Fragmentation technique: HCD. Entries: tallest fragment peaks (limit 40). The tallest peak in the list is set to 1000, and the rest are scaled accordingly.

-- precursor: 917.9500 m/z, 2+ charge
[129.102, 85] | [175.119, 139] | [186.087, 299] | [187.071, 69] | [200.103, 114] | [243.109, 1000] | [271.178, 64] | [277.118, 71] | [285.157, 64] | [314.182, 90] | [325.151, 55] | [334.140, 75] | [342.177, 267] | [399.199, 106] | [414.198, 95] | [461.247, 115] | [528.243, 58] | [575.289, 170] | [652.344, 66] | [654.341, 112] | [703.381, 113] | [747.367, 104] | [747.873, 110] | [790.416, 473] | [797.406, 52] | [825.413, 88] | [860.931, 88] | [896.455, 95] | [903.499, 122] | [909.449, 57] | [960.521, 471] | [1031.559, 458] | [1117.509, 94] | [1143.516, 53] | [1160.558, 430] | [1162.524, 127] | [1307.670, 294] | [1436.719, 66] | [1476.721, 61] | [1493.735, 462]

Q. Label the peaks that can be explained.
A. {"243.109": "b3", "790.416": "y7", "960.521": "y9", "1493.735": "y14", "1031.559": "y10", "186.087": "b2", "1307.670": "y12", "342.177": "b4", "575.289": "y5", "175.119": "y1", "903.499": "y8", "461.247": "y4", "703.381": "y6", "654.341": "y12²⁺", "747.873": "y14²⁺ 13C", "399.199": "b5", "747.367": "y14²⁺", "314.182": "a4", "825.413": "y16²⁺", "860.931": "y17²⁺", "334.140": "internal GEF", "277.118": "internal EF", "187.071": "internal GE", "1436.719": "y13", "285.157": "internal AGVG", "1476.721": "y14-NH3", "528.243": "b6", "909.449": "precursor-NH3²⁺"}

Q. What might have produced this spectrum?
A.
1) (+43.01)-AAGVGEFEAGISKNGQTR [0.90]

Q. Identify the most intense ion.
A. Peak at m/z 243.109, assigned b3: the first 3 residues (AAG), charge 1+.